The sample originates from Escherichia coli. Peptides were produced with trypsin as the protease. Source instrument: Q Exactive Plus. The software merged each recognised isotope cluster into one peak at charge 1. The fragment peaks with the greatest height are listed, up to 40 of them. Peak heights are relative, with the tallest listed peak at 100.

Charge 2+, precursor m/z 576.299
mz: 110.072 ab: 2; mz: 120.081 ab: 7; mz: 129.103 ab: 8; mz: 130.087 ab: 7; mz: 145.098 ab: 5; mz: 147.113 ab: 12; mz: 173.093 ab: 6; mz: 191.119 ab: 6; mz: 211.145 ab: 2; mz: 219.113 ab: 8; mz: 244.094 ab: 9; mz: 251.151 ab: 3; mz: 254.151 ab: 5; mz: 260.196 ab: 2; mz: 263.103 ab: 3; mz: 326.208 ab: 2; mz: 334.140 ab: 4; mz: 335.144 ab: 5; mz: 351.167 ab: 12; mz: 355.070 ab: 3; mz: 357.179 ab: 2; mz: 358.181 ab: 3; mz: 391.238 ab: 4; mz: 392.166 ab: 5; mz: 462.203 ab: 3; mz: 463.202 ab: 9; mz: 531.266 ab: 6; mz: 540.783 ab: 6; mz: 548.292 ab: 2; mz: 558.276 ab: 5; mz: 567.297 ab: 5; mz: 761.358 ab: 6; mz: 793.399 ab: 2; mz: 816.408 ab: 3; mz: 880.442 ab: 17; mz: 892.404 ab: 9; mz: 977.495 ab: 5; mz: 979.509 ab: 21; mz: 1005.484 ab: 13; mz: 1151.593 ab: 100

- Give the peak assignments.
    129.103 y1-H2O
  130.087 y1-NH3
  145.098 a2
  147.113 y1
  173.093 b2
  254.151 b3-H2O
  260.196 y2
  391.238 y3
  540.783 y9^2
  567.297 precursor-H2O^2
  761.358 b7
  880.442 y7
  892.404 b8
  977.495 a9
  979.509 y8
  1005.484 b9
  1151.593 precursor

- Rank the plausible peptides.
  ATVSMRDMLK (secure, 99%)

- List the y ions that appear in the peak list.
  y1, y2, y3, y7, y8 and y9.

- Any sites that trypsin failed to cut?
  1 skipped, after R6.